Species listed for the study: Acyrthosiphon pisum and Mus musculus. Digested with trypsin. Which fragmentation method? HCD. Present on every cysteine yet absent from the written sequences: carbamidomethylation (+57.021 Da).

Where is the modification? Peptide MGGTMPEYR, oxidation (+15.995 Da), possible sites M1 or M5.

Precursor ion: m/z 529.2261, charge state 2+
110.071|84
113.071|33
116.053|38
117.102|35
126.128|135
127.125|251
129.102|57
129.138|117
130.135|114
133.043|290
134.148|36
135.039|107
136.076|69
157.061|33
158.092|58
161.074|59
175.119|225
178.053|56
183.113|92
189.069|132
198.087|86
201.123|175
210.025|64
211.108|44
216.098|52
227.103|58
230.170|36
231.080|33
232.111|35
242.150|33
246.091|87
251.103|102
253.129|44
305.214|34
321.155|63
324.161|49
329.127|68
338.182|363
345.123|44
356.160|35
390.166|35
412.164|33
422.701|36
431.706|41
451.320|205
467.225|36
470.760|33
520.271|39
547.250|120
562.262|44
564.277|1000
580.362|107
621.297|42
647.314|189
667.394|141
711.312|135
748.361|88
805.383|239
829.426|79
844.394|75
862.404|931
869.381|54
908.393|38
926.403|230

Localization to M5 is in line with b2 at 189.069, y5 at 711.312 and y8 at 926.403; localization to M1 is not. The modification lies on M5, hence MGGTM(+15.99)PEYR.

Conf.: high
Peak assignments: 175.119 y1 | 338.182 y2 | 467.225 y3 | 564.277 y4 | 711.312 y5 | 356.160 y5++ | 869.381 y7 | 926.403 y8 | 189.069 b2 | 246.091 b3 | 158.092 y1-NH3 | 321.155 y2-NH3 | 547.250 y4-NH3 | 647.314 y5-CH4SO | 324.161 y5-CH4SO++ | 748.361 y6-CH4SO | 805.383 y7-CH4SO | 862.404 y8-CH4SO | 908.393 y8-H2O | 329.127 b4-H2O | 161.074 a2 | 198.087 internal-GGT-H2O | 216.098 internal-GGT | 390.166 internal-PEY | 136.076 Imm-Y